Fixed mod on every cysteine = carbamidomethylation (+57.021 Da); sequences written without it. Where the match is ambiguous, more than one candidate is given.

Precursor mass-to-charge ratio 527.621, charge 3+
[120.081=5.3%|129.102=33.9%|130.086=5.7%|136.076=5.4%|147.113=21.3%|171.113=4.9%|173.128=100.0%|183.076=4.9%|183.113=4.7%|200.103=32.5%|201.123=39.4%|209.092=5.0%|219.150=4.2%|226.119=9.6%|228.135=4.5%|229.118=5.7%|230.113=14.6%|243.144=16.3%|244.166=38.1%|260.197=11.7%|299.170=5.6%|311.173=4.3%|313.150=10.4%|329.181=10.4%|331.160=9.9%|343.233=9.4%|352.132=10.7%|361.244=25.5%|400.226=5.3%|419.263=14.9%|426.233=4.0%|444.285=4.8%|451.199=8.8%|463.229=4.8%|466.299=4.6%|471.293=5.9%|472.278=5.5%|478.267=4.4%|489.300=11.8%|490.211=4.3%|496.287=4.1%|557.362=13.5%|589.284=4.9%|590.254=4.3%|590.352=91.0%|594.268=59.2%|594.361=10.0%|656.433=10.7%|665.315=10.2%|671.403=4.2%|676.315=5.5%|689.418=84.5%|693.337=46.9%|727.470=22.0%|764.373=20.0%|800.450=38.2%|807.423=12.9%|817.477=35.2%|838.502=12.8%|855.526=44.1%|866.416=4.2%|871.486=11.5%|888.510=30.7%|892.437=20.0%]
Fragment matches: 173.128 = internal VT-CO, 590.352 = y5+, 689.418 = y6+, 594.268 = b5+, 693.337 = b6+, 201.123 = internal VT, 800.450 = y7-NH3+, 817.477 = y7+, 129.102 = y1-H2O+, 200.103 = internal AQ, 888.510 = y8+, 361.244 = y3+, 147.113 = y1+, 892.437 = b8+, 764.373 = b7+, 243.144 = b2+, 230.113 = internal TQ, 489.300 = y4+, 260.197 = y2+, 871.486 = y8-NH3+, 352.132 = internal YGM, 313.150 = internal TQT-H2O, 329.181 = internal QVT, 331.160 = internal TQT, 226.119 = b2-NH3+, 343.233 = y3-H2O+, 451.199 = internal YGMV, 471.293 = y4-H2O+, 130.086 = y1-NH3+, 299.170 = internal VAQ, 472.278 = y4-NH3+, 676.315 = b6-NH3+, 136.076 = immonium Y, 171.113 = internal VA, 463.229 = b4+, 183.113 = internal VT-H2O, 228.135 = internal QV, 311.173 = internal QVT-H2O, 671.403 = y6-H2O+
Ranking:
1. NKYGMVAQVTQTLK (prob. 0.99)
Chemical formula: C69H117N19O21S
Explained intensity: 77%
Cleavages seen: 11 of 13
Source protein: Apolipoprotein B-100 (APOB, P04114)
Position in protein: 274-287
Organism: Homo sapiens
Precursor neutral mass: 1579.841 Da
Order not fixed by the main ion series: N1-K2, Y3-G4

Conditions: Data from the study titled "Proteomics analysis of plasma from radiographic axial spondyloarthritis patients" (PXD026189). Sampled organism(s): Homo sapiens. The sample: material: depleted plasma; time: baseline; treatment: none (pre-treatment); clinical group: axial spondyloarthritis, non-responder. Peptides were generated by digestion with trypsin. Instrument | Q Exactive HF.